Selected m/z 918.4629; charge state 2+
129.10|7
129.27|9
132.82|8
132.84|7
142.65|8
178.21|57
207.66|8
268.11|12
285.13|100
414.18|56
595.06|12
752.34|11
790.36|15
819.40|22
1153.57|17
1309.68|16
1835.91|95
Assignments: 285.13 = b(2)+, 1835.91 = parent+, 414.18 = b(3)+, 1153.57 = y(10)+, 1309.68 = y(12)+, 129.10 = y(1)-H2O+
Potential peptides:
* FHELGVESILNSAYEK | 90%
Formula: C83H126N20O27
Calculated mass: 1834.9101 Da
Error: +0.6 ppm
Explained intensity: 63%
Bond coverage: 4 of 15
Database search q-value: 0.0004
Protein match: Armadillo repeat-containing protein 6 homolog isoform X1 (LOC113499232, A0A7E5W454)
Taxon: Trichoplusia ni
Order not fixed by the main ion series: F1-H2, G5-V6, E7-K16

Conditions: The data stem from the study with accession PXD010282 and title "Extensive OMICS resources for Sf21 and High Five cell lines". The study covers Spodoptera frugiperda and Trichoplusia ni. The sample: strain: High Five; material: cells; extract: tryptic peptides, high pH reversed-phase prefractionated; method: MaxQuant Andromeda peak list, HCD FTMS. Digestion enzyme: trypsin. Processing: isotope clusters collapsed and converted to charge 1; other peaks left as measured.